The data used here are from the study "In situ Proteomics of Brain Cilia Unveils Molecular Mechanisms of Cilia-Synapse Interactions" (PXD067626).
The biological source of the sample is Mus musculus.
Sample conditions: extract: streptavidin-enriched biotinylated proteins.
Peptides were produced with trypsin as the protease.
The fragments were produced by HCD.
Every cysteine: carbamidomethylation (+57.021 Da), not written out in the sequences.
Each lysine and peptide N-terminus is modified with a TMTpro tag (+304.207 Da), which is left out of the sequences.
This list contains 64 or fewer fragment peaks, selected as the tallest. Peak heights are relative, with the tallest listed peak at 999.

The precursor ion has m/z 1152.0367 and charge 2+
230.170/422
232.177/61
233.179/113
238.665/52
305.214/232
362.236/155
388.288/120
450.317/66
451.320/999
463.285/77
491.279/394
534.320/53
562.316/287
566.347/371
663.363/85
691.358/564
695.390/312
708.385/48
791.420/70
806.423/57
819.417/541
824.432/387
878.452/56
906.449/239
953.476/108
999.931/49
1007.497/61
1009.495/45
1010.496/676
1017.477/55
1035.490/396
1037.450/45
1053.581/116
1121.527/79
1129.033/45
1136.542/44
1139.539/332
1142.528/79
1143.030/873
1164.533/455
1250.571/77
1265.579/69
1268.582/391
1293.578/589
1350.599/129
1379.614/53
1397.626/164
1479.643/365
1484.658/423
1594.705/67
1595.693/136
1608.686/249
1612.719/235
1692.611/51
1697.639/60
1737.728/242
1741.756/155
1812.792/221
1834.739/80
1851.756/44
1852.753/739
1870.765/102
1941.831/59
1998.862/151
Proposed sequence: GEAEQSEEEGEEEDK
P(correct): 0.99
Modifications: only the fixed ones
Molecular formula: C81[13C]14H149N19[15N]4O42
Matched intensity: 88%
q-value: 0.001
Protein's organism: Mus musculus
Neutral mass: 2302.059 Da
Interpreted peaks: 451.32 -> y1, 566.35 -> y2, 695.39 -> y3, 824.43 -> y4, 953.48 -> y5, 1010.50 -> y6, 1139.54 -> y7, 1268.58 -> y8, 1397.63 -> y9, 1484.66 -> y10, 1612.72 -> y11, 1741.76 -> y12, 1812.79 -> y13, 1941.83 -> y14, 362.24 -> b1, 491.28 -> b2, 562.32 -> b3, 691.36 -> b4, 819.42 -> b5, 906.45 -> b6, 1035.49 -> b7, 1164.53 -> b8, 1293.58 -> b9, 1350.60 -> b10, 1479.64 -> b11, 1608.69 -> b12, 1737.73 -> b13, 1852.75 -> b14, 806.42 -> y4-H2O, 1121.53 -> y7-H2O, 1250.57 -> y8-H2O, 1379.61 -> y9-H2O, 1594.71 -> y11-H2O, 1595.69 -> y11-NH3, 1017.48 -> b7-H2O, 1834.74 -> b14-H2O, 463.29 -> a2, 534.32 -> a3, 663.36 -> a4, 791.42 -> a5, 878.45 -> a6, 1007.50 -> a7, 1136.54 -> a8, 1265.58 -> a9, 1143.03 -> precursor-H2O++, 305.21 -> intact tag